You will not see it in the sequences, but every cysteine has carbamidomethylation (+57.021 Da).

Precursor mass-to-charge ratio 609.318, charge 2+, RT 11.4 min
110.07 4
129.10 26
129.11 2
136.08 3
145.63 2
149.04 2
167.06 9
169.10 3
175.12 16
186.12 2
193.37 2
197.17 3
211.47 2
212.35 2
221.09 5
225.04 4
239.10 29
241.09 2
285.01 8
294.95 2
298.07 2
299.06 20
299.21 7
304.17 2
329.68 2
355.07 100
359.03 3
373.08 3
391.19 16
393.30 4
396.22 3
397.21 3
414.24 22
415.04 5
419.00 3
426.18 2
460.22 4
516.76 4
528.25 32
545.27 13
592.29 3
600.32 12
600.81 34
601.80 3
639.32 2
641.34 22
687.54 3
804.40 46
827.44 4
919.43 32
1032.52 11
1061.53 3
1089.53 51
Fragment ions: 175.12 -> y1 +R, 391.19 -> y3 +SE, 528.25 -> y4 +H, 641.34 -> y5 +L, 804.40 -> y6 +Y, 919.43 -> y7 +D, 460.22 -> y7 2+, 1032.52 -> y8 +L, 516.76 -> y8 2+, 1089.53 -> y9 +G, 545.27 -> y9 2+, 186.12 -> b2 +KG, 299.21 -> b3 +L, 414.24 -> b4 +D, 827.44 -> b7 +YLH, 169.10 -> b2-NH3, 396.22 -> b4-H2O, 397.21 -> b4-NH3, 110.07 -> imm H, 136.08 -> imm Y
Candidates:
#1 KGLDYLHSER: 99%
Modifications: none | Protein match: Serine/threonine-protein kinase 25 (STK25, O00506) | Species: Homo sapiens | Measured neutral mass: 1216.621 Da | Residues whose order the peaks leave open: S8-E9

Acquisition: Source organism: Homo sapiens. Fragmentation | HCD.